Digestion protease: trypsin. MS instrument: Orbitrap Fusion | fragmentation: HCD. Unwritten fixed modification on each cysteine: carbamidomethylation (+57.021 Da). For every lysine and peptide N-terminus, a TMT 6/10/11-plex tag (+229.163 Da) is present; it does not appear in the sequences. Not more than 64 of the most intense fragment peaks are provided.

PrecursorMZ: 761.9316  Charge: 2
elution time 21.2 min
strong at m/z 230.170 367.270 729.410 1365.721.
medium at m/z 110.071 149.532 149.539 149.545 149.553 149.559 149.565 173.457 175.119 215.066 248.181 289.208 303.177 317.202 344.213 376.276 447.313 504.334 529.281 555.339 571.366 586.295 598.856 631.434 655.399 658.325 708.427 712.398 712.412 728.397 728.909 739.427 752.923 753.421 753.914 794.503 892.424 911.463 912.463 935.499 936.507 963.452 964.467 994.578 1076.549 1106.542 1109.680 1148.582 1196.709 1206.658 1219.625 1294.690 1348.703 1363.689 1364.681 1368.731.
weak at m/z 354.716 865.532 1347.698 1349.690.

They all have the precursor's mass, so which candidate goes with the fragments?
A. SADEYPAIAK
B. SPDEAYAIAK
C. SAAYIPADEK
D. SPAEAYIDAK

B.

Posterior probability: 0.99
Peak identities: y1 at 376.28, y2 at 447.31, y4 at 631.43, y5 at 794.50, y6 at 865.53, y7 at 994.58, y9 at 1206.66, b1 at 317.20, b3 at 529.28, b4 at 658.33, b6 at 892.42, b8 at 1076.55, a1 at 289.21, precursor-H2O(2+) at 752.92, precursor-NH3(2+) at 753.42, cleaved tag at 230.17